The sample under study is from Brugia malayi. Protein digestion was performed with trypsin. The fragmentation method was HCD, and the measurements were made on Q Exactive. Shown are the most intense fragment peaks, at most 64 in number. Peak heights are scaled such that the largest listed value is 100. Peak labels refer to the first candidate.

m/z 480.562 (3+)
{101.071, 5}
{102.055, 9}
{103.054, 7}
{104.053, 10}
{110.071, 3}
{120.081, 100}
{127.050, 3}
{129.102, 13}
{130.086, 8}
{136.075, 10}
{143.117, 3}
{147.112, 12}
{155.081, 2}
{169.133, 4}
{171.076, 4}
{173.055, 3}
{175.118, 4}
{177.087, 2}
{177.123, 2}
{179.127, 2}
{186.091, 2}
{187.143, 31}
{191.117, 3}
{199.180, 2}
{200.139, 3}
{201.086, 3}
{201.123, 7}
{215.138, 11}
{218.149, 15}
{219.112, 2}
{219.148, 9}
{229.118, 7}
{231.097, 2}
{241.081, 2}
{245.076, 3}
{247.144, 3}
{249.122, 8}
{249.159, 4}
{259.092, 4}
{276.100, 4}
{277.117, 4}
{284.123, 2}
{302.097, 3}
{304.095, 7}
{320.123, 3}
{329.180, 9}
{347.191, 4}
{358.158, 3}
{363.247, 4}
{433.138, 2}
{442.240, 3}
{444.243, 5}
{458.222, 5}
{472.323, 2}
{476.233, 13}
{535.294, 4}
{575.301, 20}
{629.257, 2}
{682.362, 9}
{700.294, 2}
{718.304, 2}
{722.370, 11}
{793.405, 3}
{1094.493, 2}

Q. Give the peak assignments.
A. y_1 = 147.11, y_2 = 218.15, y_3 = 347.19, y_4 = 476.23, y_5 = 575.30, y_6 = 722.37, y_7 = 793.41, y_10 = 1094.49, b_2 = 215.14, b_7 = 718.30, y_1-H2O = 129.10, y_1-NH3 = 130.09, y_2-H2O = 200.14, y_2-NH3 = 201.12, y_3-H2O = 329.18, y_4-H2O = 458.22, b_6-H2O = 629.26, b_7-H2O = 700.29, a_2 = 187.14, internal GD = 173.06, internal AF-CO = 191.12, internal EA = 201.09, internal AF = 219.11, internal FV-CO = 219.15, internal VE = 229.12, internal EE-CO = 231.10, internal EE-H2O = 241.08, internal DE = 245.08, internal FV = 247.14, internal EE = 259.09, internal GDE = 302.10, internal MGD = 304.10, internal VEE = 358.16, internal MGDE = 433.14, imm(E) = 102.06, imm(M) = 104.05, imm(F) = 120.08

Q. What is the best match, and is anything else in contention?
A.
* TLMGDEAFVEEAK - 99%

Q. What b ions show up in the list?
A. b2 and b7.

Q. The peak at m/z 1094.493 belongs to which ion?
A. The peak at m/z 1094.493 is assigned to y_10, which represents the last 10 residues (GDEAFVEEAK), charge 1+.

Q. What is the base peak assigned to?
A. Peak at m/z 120.081, assigned imm(F): the immonium ion of phenylalanine.

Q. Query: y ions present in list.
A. y1, y2, y3, y4, y5, y6, y7 and y10.